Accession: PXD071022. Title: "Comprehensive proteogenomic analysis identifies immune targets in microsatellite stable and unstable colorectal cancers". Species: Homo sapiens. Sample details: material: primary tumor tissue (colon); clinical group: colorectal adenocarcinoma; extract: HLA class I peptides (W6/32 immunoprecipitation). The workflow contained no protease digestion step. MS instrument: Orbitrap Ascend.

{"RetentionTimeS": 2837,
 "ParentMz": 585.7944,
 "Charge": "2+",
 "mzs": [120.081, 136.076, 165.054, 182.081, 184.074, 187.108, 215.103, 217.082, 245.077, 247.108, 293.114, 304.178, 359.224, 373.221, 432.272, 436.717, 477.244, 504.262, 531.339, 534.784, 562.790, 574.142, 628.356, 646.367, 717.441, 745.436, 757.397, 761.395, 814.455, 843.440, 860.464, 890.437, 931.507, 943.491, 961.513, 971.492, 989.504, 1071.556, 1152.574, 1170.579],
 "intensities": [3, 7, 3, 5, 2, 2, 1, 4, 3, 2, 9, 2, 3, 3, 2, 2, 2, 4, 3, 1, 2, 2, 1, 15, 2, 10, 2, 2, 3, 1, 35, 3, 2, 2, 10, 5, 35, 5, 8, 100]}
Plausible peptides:
1. FRKVDVDEY (confidence 0.99)
PTMs: none | Chemical formula: C53H79N13O17 | Explained intensity: 84% | Bonds covered: 7 of 8 | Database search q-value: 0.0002 | Organism: Homo sapiens | Observed mass: 1169.574 Da
Peak annotations: p at 1170.58; b8 at 989.50; b7 at 860.46; b5 at 646.37; b6 at 745.44; a8 at 961.51; y2-H2O at 293.11; immonium Y at 136.08; y1 at 182.08; b8-H2O at 971.49; int. DE-CO at 217.08; int. DE at 245.08; immonium F at 120.08; b6²⁺ at 373.22; b4 at 531.34; int. VD-CO at 187.11; b3 at 432.27; b2 at 304.18; a6 at 717.44; int. VD at 215.10; b7-NH3 at 843.44; b5-H2O at 628.36